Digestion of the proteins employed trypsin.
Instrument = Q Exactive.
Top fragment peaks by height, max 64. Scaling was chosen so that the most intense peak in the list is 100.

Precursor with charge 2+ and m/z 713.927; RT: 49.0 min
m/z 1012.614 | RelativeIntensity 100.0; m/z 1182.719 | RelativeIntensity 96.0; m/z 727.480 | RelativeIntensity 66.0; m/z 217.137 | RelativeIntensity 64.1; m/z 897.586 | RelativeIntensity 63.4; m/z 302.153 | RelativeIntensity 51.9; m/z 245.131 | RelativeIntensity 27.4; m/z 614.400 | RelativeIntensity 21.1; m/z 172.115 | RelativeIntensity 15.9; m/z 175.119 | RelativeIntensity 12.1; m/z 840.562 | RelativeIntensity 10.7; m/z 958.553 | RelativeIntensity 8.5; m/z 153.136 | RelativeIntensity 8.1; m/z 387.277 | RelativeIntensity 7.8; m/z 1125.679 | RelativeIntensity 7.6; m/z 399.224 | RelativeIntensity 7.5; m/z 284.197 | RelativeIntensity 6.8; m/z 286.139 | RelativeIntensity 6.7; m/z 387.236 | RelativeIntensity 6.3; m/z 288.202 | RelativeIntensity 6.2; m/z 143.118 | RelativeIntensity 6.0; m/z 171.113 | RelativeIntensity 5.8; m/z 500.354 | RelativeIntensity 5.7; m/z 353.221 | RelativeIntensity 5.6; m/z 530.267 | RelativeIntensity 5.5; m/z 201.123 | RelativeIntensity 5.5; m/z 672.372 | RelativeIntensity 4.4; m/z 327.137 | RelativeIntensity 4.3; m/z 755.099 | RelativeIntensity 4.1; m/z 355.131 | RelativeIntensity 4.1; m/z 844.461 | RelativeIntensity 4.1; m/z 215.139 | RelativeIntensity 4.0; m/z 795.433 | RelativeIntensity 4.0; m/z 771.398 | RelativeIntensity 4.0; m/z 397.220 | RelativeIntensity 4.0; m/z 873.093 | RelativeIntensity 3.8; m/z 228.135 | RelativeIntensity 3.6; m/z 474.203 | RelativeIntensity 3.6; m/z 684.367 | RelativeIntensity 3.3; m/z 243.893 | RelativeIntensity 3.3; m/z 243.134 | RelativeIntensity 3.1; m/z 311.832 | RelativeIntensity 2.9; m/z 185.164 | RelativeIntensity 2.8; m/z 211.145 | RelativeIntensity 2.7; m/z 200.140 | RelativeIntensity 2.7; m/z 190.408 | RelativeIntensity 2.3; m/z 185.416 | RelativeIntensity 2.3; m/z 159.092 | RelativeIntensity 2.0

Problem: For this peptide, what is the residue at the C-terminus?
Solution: R, arginine.

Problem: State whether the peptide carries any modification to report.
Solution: Modifications to report: none.

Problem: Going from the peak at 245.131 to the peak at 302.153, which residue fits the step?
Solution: Delta = 57.022; match: glycine (G) (residue mass 57.021).

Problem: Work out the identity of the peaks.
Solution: 175.12 is y1, 288.20 is y2, 500.35 is y4, 614.40 is y5, 727.48 is y6, 840.56 is y7, 897.59 is y8, 1012.61 is y9, 1182.72 is y11, 245.13 is b2, 302.15 is b3, 530.27 is b5, 217.14 is a2, 143.12 is internal LG-CO, 171.11 is internal LG, 200.14 is internal LN-CO, 228.14 is internal LN, 284.20 is internal LGL, 286.14 is internal GLD, 399.22 is internal LGLD

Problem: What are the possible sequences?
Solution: MLGLDGILNIVIR (confidence 99%)

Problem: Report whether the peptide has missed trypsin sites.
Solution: None were missed.